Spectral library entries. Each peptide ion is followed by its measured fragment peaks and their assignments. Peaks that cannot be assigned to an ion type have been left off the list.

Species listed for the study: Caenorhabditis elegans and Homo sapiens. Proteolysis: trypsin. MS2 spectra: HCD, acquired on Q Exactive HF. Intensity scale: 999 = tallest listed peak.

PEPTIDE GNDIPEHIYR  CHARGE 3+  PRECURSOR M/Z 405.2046
84.045 = 173 <imm E-H2O>
86.097 = 999 <imm L/I>
87.056 = 66 <imm N>
88.040 = 54 <imm D>
102.056 = 100 <imm E>
110.072 = 511 <imm H>
112.087 = 55 <imm R-NH3>
136.076 = 281 <imm Y>
155.046 = 210 <b2-NH3>
172.072 = 201 <b2>
175.119 = 400 <y1>
199.108 = 244 <internal PE-CO>
223.156 = 105 <internal HI-CO>
227.103 = 154 <internal PE>
249.099 = 81 <internal EH-H2O>
251.151 = 85 <internal HI>
267.110 = 65 <internal EH>
269.089 = 63 <b3-H2O>
270.073 = 85 <b3-NH3>
287.098 = 89 <b3>
294.666 = 524 <y4++>
338.185 = 182 <y2>
350.183 = 102 <y5-H2O++>
359.189 = 101 <y5++>
407.714 = 635 <y6++>
451.266 = 225 <y3>
588.326 = 388 <y4>
717.366 = 226 <y5>
814.426 = 191 <y6>
Estimated confidence: firm, 99%

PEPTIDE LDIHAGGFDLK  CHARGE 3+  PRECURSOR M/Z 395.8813
84.081 = 176 <imm K-NH3>
86.097 = 999 <imm L/I>
88.040 = 34 <imm D>
110.072 = 381 <imm H>
120.081 = 146 <imm F>
129.103 = 295 <y1-H2O>
130.087 = 167 <y1-NH3>
147.113 = 342 <y1>
181.108 = 37 <internal HA-CO>
201.123 = 207 <a2>
209.104 = 105 <internal HA>
223.154 = 30 <internal IH-CO>
229.118 = 33 <b2>
240.135 = 27 <b4++>
242.186 = 43 <y2-H2O>
251.150 = 70 <internal IH>
260.197 = 310 <y2>
322.188 = 25 <internal IHA>
366.178 = 181 <internal DIH>
375.224 = 40 <y3>
377.144 = 28 <internal GGFD>
422.720 = 133 <y8++>
437.214 = 62 <internal DIHA>
479.260 = 21 <b4>
636.337 = 75 <y6>
707.375 = 122 <y7>
844.430 = 31 <y8>
Estimated confidence: firm, 99%

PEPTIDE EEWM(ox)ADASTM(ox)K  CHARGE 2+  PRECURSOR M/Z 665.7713
102.056 = 198 <a1>
129.102 = 637 <y1-H2O>
130.087 = 308 <y1-NH3>
147.113 = 675 <y1>
159.091 = 999 <imm W>
231.098 = 180 <a2>
241.082 = 92 <b2-H2O>
259.093 = 153 <b2>
294.148 = 115 <y2>
427.158 = 273 <b3-H2O>
489.265 = 122 <y5-CH4SO>
553.266 = 156 <y5>
604.292 = 135 <y6-CH4SO>
668.293 = 121 <y6>
675.332 = 316 <y7-CH4SO>
739.328 = 303 <y7>
822.364 = 142 <y8-CH4SO>
886.362 = 99 <y8>
Estimated confidence: firm, 99%